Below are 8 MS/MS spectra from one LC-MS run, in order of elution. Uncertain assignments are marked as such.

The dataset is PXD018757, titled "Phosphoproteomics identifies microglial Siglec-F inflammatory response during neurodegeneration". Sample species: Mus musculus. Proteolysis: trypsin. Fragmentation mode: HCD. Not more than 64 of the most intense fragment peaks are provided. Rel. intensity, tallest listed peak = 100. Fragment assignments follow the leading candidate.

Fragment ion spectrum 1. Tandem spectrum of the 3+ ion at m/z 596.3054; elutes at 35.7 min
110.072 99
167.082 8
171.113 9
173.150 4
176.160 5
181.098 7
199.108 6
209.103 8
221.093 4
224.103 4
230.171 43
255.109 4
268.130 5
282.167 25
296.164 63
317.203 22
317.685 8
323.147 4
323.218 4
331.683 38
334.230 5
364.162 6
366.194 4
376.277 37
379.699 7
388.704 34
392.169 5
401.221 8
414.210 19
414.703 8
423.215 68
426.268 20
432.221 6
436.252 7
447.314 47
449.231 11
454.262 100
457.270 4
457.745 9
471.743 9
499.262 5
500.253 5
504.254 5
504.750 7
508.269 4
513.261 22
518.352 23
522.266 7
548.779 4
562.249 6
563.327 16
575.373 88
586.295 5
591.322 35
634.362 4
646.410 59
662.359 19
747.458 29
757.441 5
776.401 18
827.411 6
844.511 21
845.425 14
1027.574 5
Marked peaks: 454.262: b2, 110.072: immonium H, 575.373: y4, 423.215: b6-H3PO4 2+, 296.164: b3 2+, 646.410: y5, 447.314: y2, 230.171: tag ion, 331.683: b4 2+, 376.277: y1, 591.322: b3, 388.704: b5 2+, 747.458: y6, 518.352: y3, 317.203: b1, 844.511: y7, 426.268: a2, 662.359: b4, 776.401: b5, 563.327: a3, 845.425: b6-H3PO4, 171.113: int(PT-CO), 471.743: b7-H3PO4 2+, 209.103: int(HA), 379.699: b5-H2O 2+, 436.252: b2-H2O, 522.266: b8-H3PO4 2+, 181.098: int(PT-H2O), 562.249: b8-H2O 2+, 199.108: int(PT), 1027.574: y9-H3PO4, 586.295: b10-H3PO4 2+, 323.147: int(HAN), 457.270: y8-H3PO4 2+, 634.362: a4
First choice: [+229.1629]-SHHANS[+79.9663]PTAGAAK[+229.1629]
Probability correct: 99%
Mods: a TMT 6/10/11-plex tag on the N-terminus, phosphorylation on S6 and a TMT 6/10/11-plex tag on K13
Molecular formula: C67[13C]8H122N21[15N]2O25P
From protein: Microtubule-associated protein RP/EB family member 2 (Mapre2, Q8R001)
Order not shown by the fragments: none

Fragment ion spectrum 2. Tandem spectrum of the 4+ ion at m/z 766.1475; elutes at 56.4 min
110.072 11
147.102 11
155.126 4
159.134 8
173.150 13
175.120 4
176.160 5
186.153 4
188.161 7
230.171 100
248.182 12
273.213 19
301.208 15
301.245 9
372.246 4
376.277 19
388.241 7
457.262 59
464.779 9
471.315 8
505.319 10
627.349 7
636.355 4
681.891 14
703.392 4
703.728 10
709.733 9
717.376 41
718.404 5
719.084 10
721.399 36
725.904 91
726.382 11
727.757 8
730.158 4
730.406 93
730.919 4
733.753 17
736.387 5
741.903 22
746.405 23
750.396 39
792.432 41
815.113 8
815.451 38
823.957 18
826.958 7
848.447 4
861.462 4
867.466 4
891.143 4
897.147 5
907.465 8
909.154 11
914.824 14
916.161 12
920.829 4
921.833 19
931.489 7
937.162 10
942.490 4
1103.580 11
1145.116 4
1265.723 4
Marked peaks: 230.171: tag ion, 457.262: b3-H3PO4, 792.432: y5, 721.399: y4, 746.405: int(PSGK[+229.1629]M[+15.9949]), 376.277: y1, 273.213: a1, 823.957: y11 2+, 301.208: b1, 1103.580: y8, 505.319: y2, 907.465: y6, 388.241: b2, 730.919: y9 2+
First choice: [+229.1629]-ASS[+79.9663]PSGK[+229.1629]M[+15.9949]DGEK[+229.1629]PVDASEEK[+229.1629]
Probability correct: 95%
Mods: a TMT 6/10/11-plex tag on the N-terminus, phosphorylation on S3, a TMT 6/10/11-plex tag on K7, oxidation on M8, a TMT 6/10/11-plex tag on K12 and a TMT 6/10/11-plex tag on K20
Molecular formula: C115[13C]16H218N27[15N]4O47PS
From protein: Threonine--tRNA ligase 1, cytoplasmic (Tars1, Q9D0R2)
Order not shown by the fragments: S3-D9, G10-E11, P13-V14, S17-E18

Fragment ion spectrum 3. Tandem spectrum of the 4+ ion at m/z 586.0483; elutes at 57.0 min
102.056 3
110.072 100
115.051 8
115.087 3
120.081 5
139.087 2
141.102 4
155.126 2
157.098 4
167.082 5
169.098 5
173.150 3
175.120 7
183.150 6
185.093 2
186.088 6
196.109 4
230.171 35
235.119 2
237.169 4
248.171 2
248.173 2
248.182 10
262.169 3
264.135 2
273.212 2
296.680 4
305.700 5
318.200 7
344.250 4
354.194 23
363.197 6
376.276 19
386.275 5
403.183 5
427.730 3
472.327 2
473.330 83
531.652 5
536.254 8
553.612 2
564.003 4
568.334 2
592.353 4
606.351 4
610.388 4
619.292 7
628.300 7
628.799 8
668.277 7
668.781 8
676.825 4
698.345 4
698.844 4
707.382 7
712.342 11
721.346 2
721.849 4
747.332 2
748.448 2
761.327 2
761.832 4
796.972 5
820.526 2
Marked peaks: 110.072: immonium H, 473.330: y2, 230.171: tag ion, 354.194: b4-H3PO4 2+, 376.276: y1, 712.342: b11-H3PO4 2+, 536.254: b7-H3PO4 2+, 668.781: b9-H2O 2+ isotope, 628.799: b9-H3PO4 2+ isotope, 668.277: b9-H2O 2+, 628.300: b9-H3PO4 2+, 707.382: b4-H3PO4, 386.275: b1, 305.700: y3 2+, 167.082: int(PS-H2O), 120.081: immonium F, 169.098: int(PA), 403.183: b4 2+, 296.680: b3-H3PO4 2+, 237.169: y2 2+, 141.102: int(PA-CO), 592.353: b3-H3PO4, 610.388: y3, 157.098: int(PS-CO), 676.825: b10-H3PO4 2+, 427.730: b5-H3PO4 2+, 262.169: b2 2+, 235.119: int(HP), 185.093: int(PS), 820.526: y5, 761.327: b11 2+
First choice: [+229.1629]-RHS[+79.9663]DFC[+57.0215]GPSPAPLHPK[+229.1629]
Probability correct: 99%
Mods: a TMT 6/10/11-plex tag on the N-terminus, phosphorylation on S3, carbamidomethylation on C6 and a TMT 6/10/11-plex tag on K16
Molecular formula: C95[13C]8H160N27[15N]2O29PS
From protein: MAP/microtubule affinity-regulating kinase 4 (Mark4, Q8CIP4)
Order not shown by the fragments: S3-D4, F5-A11, P12-L13

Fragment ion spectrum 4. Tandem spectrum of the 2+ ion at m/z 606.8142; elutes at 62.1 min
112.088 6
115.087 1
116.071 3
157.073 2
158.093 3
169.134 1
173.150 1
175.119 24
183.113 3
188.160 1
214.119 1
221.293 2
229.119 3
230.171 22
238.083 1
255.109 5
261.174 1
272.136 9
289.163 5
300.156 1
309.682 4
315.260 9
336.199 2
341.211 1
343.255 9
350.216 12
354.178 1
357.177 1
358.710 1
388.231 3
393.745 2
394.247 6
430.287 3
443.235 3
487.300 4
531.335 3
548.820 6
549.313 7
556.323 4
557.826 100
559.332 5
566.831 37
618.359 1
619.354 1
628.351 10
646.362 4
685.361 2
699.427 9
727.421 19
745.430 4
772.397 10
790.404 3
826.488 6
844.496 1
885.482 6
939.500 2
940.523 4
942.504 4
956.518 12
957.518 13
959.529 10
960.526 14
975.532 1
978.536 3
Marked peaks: 557.826: precursor-H3PO4 2+, 175.119: y1, 230.171: tag ion, 727.421: b5-H3PO4, 628.351: b4-H3PO4, 772.397: y7-H3PO4, 343.255: b1, 272.136: y2-NH3, 315.260: a1, 826.488: b6-H3PO4, 112.088: immonium R-NH3, 289.163: y2, 559.332: b3, 556.323: y5-H3PO4, 487.300: y4, 430.287: b2, 531.335: a3, 158.093: y1-NH3, 388.231: y3, 685.361: y6-H3PO4, 214.119: int(VN)
First choice: [+229.1629]-LSES[+79.9663]VVNR
Probability correct: 99%
Mods: a TMT 6/10/11-plex tag on the N-terminus and phosphorylation on S4
Molecular formula: C45[13C]4H87N13[15N]O19P
From protein: MICOS complex subunit Mic25 (Chchd6, Q91VN4)
Order not shown by the fragments: none

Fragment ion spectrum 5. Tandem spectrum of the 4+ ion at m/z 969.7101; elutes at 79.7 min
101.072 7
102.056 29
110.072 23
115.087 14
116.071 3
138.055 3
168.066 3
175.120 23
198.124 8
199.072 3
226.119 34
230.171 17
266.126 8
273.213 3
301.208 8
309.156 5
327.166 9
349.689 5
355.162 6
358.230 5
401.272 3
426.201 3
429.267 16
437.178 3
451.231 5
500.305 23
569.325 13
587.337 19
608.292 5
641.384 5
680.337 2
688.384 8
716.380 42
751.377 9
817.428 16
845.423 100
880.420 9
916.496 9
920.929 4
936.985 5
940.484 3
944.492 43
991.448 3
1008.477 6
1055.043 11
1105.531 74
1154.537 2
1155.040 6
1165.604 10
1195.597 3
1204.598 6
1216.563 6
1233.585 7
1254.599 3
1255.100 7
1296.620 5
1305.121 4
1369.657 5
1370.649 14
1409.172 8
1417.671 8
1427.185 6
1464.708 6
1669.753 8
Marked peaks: 845.423: b7, 1105.531: y9, 944.492: b8, 716.380: b6, 226.119: y3 2+, 102.056: immonium E, 175.120: y1, 500.305: b4, 110.072: immonium H, 587.337: b5, 230.171: tag ion, 429.267: b3, 817.428: a7, 1370.649: y11, 569.325: b5-H2O, 1055.043: b20-H3PO4 2+, 327.166: int(PQT), 880.420: y7, 751.377: y6, 916.496: a8, 1417.671: y26-H3PO4 2+, 688.384: a6, 266.126: int(HQ), 1669.753: y14, 301.208: b1, 101.072: immonium Q, 1255.100: y23-H3PO4 2+ isotope, 1233.585: y10, 355.162: int(PQE), 1216.563: y10-NH3, 1008.477: y8, 1204.598: b23-H3PO4 2+, 1155.040: y21-H3PO4 2+ isotope, 309.156: int(PQT-H2O), 608.292: y10-H2O 2+, 451.231: y3, 358.230: b2, 1305.121: y24-H3PO4 2+, 273.213: a1, 1254.599: y23-H3PO4 2+, 426.201: int(PQEA), 401.272: a3, 991.448: y8-NH3, 437.178: int(PSDH), 680.337: y5, 1154.537: y21-H3PO4 2+
First choice: [+229.1629]-AGAASEEVPQTSLSSARPGT[+79.9663]PSDHQPQEATQFER
Probability correct: 50%
Lower-ranked matches: [+229.1629]-AGAASEEVPQTSLSS[+79.9663]ARPGTPSDHQPQEATQFER [20%]; [+229.1629]-AGAASEEVPQTSLS[+79.9663]SARPGTPSDHQPQEATQFER [15%]; [+229.1629]-AGAASEEVPQTS[+79.9663]LSSARPGTPSDHQPQEATQFER [10%]
Same sequence; the site is what is uncertain.
From protein: GRB10 interacting GYF protein 2 (Gigyf2, G3UYR9)

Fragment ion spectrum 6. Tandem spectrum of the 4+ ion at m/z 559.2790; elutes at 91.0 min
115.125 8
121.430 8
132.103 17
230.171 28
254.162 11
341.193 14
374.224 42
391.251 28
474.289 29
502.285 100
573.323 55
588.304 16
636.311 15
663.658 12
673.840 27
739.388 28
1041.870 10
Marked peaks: 502.285: b3, 573.323: b4, 374.224: b2, 474.289: a3, 739.388: b6-H2O, 230.171: tag ion, 132.103: y1, 588.304: y5, 341.193: int(PSR), 254.162: int(RP)
First choice: [+229.1629]-SGQASPSRPES[+79.9663]PRPPFDL
Probability correct: 45%
Lower-ranked matches: [+229.1629]-SGQAS[+79.9663]PSRPESPRPPFDL [35%]; [+229.1629]-SGQASPS[+79.9663]RPESPRPPFDL [15%]
Same sequence; the site is what is uncertain.

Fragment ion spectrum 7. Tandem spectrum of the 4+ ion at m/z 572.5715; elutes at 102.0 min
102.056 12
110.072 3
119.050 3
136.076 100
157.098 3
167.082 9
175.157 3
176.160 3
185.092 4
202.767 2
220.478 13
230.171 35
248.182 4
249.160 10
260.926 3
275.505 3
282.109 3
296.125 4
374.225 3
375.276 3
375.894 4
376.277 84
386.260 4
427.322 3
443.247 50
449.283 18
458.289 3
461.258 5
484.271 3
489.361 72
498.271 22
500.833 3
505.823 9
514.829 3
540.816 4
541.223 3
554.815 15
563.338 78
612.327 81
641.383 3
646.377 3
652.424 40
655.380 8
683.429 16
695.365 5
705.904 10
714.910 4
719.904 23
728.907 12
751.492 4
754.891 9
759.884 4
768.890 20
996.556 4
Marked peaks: 136.076: immonium Y, 376.277: y1, 612.327: b7 2+, 563.338: b7-H3PO4 2+, 489.361: y2, 443.247: b3-H3PO4, 652.424: y3, 230.171: tag ion, 719.904: b10-H3PO4 2+, 498.271: b5 2+, 768.890: b10 2+, 449.283: b5-H3PO4 2+, 683.429: int(PK[+229.1629]LD), 554.815: b6 2+, 102.056: immonium E, 167.082: int(PS-H2O), 505.823: b6-H3PO4 2+, 655.380: b9-H3PO4 2+, 695.365: b9-H2O 2+, 751.492: y4, 759.884: b10-H2O 2+, 185.092: int(PS), 157.098: int(PS-CO), 541.223: b3, 374.225: b2
First choice: [+229.1629]-SGS[+79.9663]PK[+229.1629]LDPSEVYLK[+229.1629]
Probability correct: 98%
Mods: a TMT 6/10/11-plex tag on the N-terminus, phosphorylation on S3, a TMT 6/10/11-plex tag on K5 and a TMT 6/10/11-plex tag on K14
Molecular formula: C92[13C]12H171N19[15N]3O32P
From protein: Membrane-associated guanylate kinase, WW and PDZ domain-containing protein 3 (Magi3, Q9EQJ9)
Order not shown by the fragments: S1-G2, P4-K5, P8-E10

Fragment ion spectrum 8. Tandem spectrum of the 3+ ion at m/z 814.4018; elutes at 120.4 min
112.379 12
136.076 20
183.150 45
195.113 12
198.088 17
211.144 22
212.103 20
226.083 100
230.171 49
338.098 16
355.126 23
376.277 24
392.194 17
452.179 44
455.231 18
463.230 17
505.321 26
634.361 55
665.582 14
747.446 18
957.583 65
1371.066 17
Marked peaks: 226.083: b2-H3PO4, 957.583: y6, 634.361: y3, 230.171: tag ion, 183.150: int(PL-CO), 452.179: b4-H3PO4, 505.321: y2, 376.277: y1, 355.126: b3-H3PO4, 211.144: int(PL), 212.103: int(PGG), 136.076: immonium Y, 747.446: y4, 455.231: int(PPPY), 195.113: int(PP)
First choice: [+42.0106]-S[+79.9663]NEPPPPYPGGPTAPLLEEK[+229.1629]
Probability correct: 85%
Mods: acetylation on the N-terminus, phosphorylation on S1 and a TMT 6/10/11-plex tag on K20
Molecular formula: C105[13C]4H167N23[15N]O37P
From protein: Cell death-inducing p53-target protein 1 (Cdip1, Q9DB75)
Order not shown by the fragments: S1-A14, P15-L16